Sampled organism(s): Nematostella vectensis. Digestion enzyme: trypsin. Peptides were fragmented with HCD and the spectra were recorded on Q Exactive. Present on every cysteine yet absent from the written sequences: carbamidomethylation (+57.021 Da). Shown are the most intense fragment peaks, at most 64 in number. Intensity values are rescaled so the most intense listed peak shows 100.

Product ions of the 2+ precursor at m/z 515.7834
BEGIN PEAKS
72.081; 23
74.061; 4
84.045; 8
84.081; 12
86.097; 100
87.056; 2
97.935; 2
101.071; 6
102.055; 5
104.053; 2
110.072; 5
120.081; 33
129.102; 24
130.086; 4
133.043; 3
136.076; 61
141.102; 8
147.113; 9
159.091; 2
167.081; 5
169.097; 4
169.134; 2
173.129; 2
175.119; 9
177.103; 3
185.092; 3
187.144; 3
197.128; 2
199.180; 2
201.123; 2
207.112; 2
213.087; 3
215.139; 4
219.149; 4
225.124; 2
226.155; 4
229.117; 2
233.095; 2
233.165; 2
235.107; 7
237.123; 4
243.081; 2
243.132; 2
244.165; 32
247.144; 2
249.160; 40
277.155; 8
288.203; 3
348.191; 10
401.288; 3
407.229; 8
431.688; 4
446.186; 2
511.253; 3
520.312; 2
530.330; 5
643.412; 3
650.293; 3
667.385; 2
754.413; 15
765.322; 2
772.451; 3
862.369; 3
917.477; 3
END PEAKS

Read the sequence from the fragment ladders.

The precursor ion (m/z 515.7834, charge 2+) has a neutral mass of 1029.552 Da.

Reading the y ions from the C-terminus, with water plus a proton (19.018) as the start:
y1 147.113: +128.095 = K
y2 244.165: +97.052 = P
y3 407.229: +163.064 = Y
y4 520.312: +113.083 = L/I
y5 667.385: +147.073 = F
y6 754.413: +87.028 = S
y7 917.477: +163.064 = Y
The whole peptide (MH+) lies 113.08 above the last y ion, matching L/I

The b-ion series, read from the N-terminus, with a start of 1.007 (one proton):
b2 277.155: +276.148 = a gap that could be L/I + Y
b4 511.253: +234.098 = a gap that could be A + Y, or F + S, or H + P

Sequence matched: LYSFLYPK (theoretical mass 1029.554 Da). Note that the steps do not separate L from I.

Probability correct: 99%
Annotation:
- immonium K-NH3, 84.08
- immonium L/I, 86.10
- immonium F, 120.08
- y1-H2O, 129.10
- y1-NH3, 130.09
- immonium Y, 136.08
- y1, 147.11
- internal SF-CO, 207.11
- y2-H2O, 226.16
- internal SF, 235.11
- y2, 244.17
- a2, 249.16
- b2, 277.16
- internal SFL, 348.19
- y3, 407.23
- b4, 511.25
- y4, 520.31
- y5, 667.39
- y6, 754.41
- y7, 917.48
Likely interfering peptide: EMELELIR, 2+, precursor 516.77. Ions: y1 175.12, y2 288.20, y3 401.29, y4 530.33, y5 643.41, y6 772.45